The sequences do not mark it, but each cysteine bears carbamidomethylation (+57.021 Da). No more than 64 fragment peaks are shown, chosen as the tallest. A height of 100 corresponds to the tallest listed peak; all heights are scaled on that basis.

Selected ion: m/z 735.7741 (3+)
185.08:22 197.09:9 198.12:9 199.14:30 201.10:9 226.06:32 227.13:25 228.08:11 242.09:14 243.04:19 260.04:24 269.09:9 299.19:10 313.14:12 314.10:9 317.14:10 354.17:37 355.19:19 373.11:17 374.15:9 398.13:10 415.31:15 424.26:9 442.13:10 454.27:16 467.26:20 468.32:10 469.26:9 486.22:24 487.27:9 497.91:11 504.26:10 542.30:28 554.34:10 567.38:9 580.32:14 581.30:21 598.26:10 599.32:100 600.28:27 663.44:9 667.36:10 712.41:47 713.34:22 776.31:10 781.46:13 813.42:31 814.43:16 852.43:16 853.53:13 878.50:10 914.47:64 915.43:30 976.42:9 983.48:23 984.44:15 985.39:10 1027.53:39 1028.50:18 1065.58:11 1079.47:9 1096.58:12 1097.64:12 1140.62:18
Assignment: LIMQLIPQQLLTTLGPLFR(+10.01), high, 99%
Mass error: +0.5 ppm | Observed mass: 2204.300 Da | Residues whose order the peaks leave open: L1-Q4, L5-Q9, T13-G15, P16-F18
Fragment matches:
185.08 22 y1
197.09 9 ?
198.12 9 ?
199.14 30 a2
201.10 9 ?
226.06 32 ?
227.13 25 ?
228.08 11 ?
242.09 14 ?
243.04 19 ?
260.04 24 ?
269.09 9 ?
299.19 10 ?
313.14 12 ?
314.10 9 ?
317.14 10 ?
354.17 37 ?
355.19 19 ?
373.11 17 ?
374.15 9 ?
398.13 10 ?
415.31 15 ?
424.26 9 ?
442.13 10 ?
454.27 16 ?
467.26 20 ?
468.32 10 ?
469.26 9 ?
486.22 24 b4
487.27 9 b4 isotope
497.91 11 ?
504.26 10 ?
542.30 28 y4
554.34 10 ?
567.38 9 ?
580.32 14 ?
581.30 21 ?
598.26 10 ?
599.32 100 y5 or b5
600.28 27 ?
663.44 9 ?
667.36 10 ?
712.41 47 y6 or b6
713.34 22 ?
776.31 10 ?
781.46 13 a7
813.42 31 y7
814.43 16 y7 isotope
852.43 16 ?
853.53 13 ?
878.50 10 ?
914.47 64 y8
915.43 30 y8 isotope
976.42 9 ?
983.48 23 ?
984.44 15 ?
985.39 10 ?
1027.53 39 y9
1028.50 18 y9 isotope
1065.58 11 b9
1079.47 9 ?
1096.58 12 ?
1097.64 12 ?
1140.62 18 y10

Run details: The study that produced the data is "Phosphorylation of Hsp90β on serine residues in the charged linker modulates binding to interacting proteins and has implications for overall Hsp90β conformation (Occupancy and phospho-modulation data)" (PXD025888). Organism(s): Homo sapiens. Which instrument? Orbitrap Fusion. Expect fragment mass errors of up to 0.5 m/z.